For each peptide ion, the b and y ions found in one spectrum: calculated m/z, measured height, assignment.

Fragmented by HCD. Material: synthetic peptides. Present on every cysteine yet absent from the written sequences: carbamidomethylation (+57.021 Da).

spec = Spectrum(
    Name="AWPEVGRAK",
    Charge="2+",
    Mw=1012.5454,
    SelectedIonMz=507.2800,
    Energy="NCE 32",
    mass_to_charge=[147.1128, 218.1499, 258.1237, 265.6741, 330.1954, 355.1765, 374.2510, 378.7218, 431.2725, 471.7614, 530.3409, 659.3835, 756.4363, 796.4100, 867.4471],
    rel_int=[2, 1, 20, 1, 1, 1, 1, 100, 6, 2, 20, 13, 54, 1, 1],
    label=["y1", "y2", "b2", "y5(2+)", "y6(2+)", "b3", "y3", "y7(2+)", "y4", "y8(2+)", "y5", "y6", "y7", "b7", "b8"]
)

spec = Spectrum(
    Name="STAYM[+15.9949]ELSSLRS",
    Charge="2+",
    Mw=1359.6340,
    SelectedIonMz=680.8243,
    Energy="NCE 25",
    mass_to_charge=[189.0870, 260.1241, 262.1510, 375.2350, 423.1874, 462.2671, 469.7342, 549.2991, 551.2659, 570.2228, 586.7844, 628.3030, 637.3083, 662.3832, 699.2654, 791.4258, 812.3495, 899.3815, 938.4612, 986.4135, 1099.4976, 1101.5245, 1172.5616],
    rel_int=[18, 21, 20, 11, 18, 39, 18, 91, 60, 14, 38, 40, 8, 46, 14, 83, 18, 7, 100, 2, 2, 57, 37],
    label=["b2", "b3", "y2", "y3", "b4", "y4", "y8(2+)", "y5", "y9(2+)", "b5", "y10(2+)", "b11(2+)", "y11(2+)", "y6", "b6", "y7", "b7", "b8", "y8", "b9", "b10", "y9", "y10"]
)

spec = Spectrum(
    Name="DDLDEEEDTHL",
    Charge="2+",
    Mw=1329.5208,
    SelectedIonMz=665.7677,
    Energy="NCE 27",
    mass_to_charge=[231.0612, 269.1608, 344.1452, 370.2085, 459.1722, 485.2354, 550.7407, 588.2148, 614.2780, 717.2574, 743.3206, 872.3632, 961.3269, 987.3901, 1100.4742, 1215.5012],
    rel_int=[45, 13, 14, 17, 16, 16, 12, 4, 25, 4, 37, 48, 3, 100, 18, 5],
    label=["b2", "y2", "b3", "y3", "b4", "y4", "y9(2+)", "b5", "y5", "b6", "y6", "y7", "b8", "y8", "y9", "y10"]
)

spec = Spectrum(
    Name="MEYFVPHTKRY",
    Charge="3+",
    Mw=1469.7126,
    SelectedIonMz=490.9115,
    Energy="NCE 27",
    mass_to_charge=[182.0812, 261.0904, 338.1823, 352.6956, 401.2219, 424.1537, 450.7561, 466.2773, 524.2903, 567.3250, 571.2221, 605.8220, 670.3433, 704.3839, 801.4366, 900.5050, 1047.5735],
    rel_int=[4, 35, 2, 7, 66, 4, 17, 3, 27, 9, 1, 100, 55, 5, 77, 7, 3],
    label=["y1", "b2", "y2", "y5(2+)", "y6(2+)", "b3", "y7(2+)", "y3", "y8(2+)", "y4", "b4", "y9(2+)", "y10(2+)", "y5", "y6", "y7", "y8"]
)

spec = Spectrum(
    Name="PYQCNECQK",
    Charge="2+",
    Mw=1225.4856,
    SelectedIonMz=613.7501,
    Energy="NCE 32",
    mass_to_charge=[147.1128, 261.1234, 275.1714, 435.2020, 966.3768],
    rel_int=[100, 94, 53, 57, 81],
    label=["y1", "b2", "y2", "y3", "y7"]
)

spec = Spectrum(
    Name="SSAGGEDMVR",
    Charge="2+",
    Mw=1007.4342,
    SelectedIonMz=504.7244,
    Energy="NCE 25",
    mass_to_charge=[175.0713, 175.1190, 246.1084, 274.1874, 303.1299, 353.6631, 360.1514, 382.1738, 405.2278, 417.6924, 461.2084, 520.2548, 649.2974, 706.3188, 735.2614, 763.3403, 834.3774, 921.4095],
    rel_int=[27, 6, 4, 3, 7, 2, 1, 5, 7, 37, 12, 17, 11, 33, 1, 100, 61, 2],
    label=["b2", "y1", "b3", "y2", "b4", "y6(2+)", "b5", "y7(2+)", "y3", "y8(2+)", "y9(2+)", "y4", "y5", "y6", "b8", "y7", "y8", "y9"]
)

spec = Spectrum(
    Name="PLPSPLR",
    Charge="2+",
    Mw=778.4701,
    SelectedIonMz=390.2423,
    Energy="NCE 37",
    mass_to_charge=[175.1190, 211.1441, 285.1739, 288.2030, 385.2558, 395.2289, 472.2878, 569.3406, 682.4246],
    rel_int=[25, 18, 5, 1, 24, 2, 20, 100, 5],
    label=["y1", "b2", "y5(2+)", "y2", "y3", "b4", "y4", "y5", "y6"]
)

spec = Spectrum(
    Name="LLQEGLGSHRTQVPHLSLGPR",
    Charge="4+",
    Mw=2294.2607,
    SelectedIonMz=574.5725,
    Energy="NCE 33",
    mass_to_charge=[175.1190, 227.1754, 329.1932, 355.2340, 438.7561, 442.2773, 528.9621, 529.3093, 546.3015, 547.9692, 585.6639, 604.6711, 642.3933, 647.6853, 690.3715, 728.0662, 749.4235, 779.4523, 792.9395, 821.4503, 876.5050, 877.9922, 906.5030, 971.0243],
    rel_int=[15, 55, 10, 12, 54, 12, 7, 53, 8, 29, 17, 73, 47, 100, 65, 22, 9, 11, 9, 40, 41, 6, 30, 16],
    label=["y1", "b2", "y3", "b3", "y8(2+)", "y4", "y14(3+)", "y5", "b10(2+)", "y15(3+)", "y16(3+)", "y17(3+)", "y6", "y18(3+)", "y19(3+)", "y20(3+)", "y13(2+)", "y7", "y14(2+)", "y15(2+)", "y8", "y16(2+)", "y17(2+)", "y18(2+)"]
)